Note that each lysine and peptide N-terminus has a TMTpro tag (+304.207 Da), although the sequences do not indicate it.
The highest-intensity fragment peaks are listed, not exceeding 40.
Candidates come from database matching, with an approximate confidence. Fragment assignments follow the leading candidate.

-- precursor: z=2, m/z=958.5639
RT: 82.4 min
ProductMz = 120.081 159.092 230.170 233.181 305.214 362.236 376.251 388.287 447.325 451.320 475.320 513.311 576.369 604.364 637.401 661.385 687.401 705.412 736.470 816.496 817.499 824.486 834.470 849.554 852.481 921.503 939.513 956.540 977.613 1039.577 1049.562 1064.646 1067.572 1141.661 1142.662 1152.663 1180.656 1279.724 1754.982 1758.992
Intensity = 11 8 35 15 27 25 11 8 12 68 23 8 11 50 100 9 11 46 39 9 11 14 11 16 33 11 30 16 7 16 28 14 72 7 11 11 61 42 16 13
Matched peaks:
  637.401 y2+
  1067.572 b7+
  451.320 y1+
  1180.656 b8+
  604.364 b3+
  705.412 b4+
  1279.724 b9+
  736.470 y3+
  852.481 b5+
  939.513 b6+
  1049.562 b7-H2O+
  305.214 intact tag
  362.236 b1+
  475.320 b2+
  849.554 y4+
  1039.577 a7+
  824.486 a5+
  1064.646 y6+
  447.325 a2+
  120.081 F immonium
  1152.663 a8+
  834.470 b5-H2O+
  921.503 b6-H2O+
  576.369 a3+
  687.401 b4-H2O+
  159.092 W immonium
  977.613 y5+
Interpretation: GLETFSQLVWK
Confidence: near certain
Elemental formula: C78[13C]14H144N16[15N]4O23 | Calculated monoisotopic mass: 1915.1064 Da | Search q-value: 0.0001 | Protein: Beta-hexosaminidase subunit alpha (Hexa, P29416) | Organism: Mus musculus | Observed mass: 1915.113 Da | Residues the ladder does not order: none

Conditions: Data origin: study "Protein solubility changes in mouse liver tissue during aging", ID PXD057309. The sample was prepared from Mus musculus. Sample conditions: run type: fraction series; material: liver; fraction: 15. Cleaved with trypsin. Spectra were acquired by HCD fragmentation; the instrument was Orbitrap Exploris 480.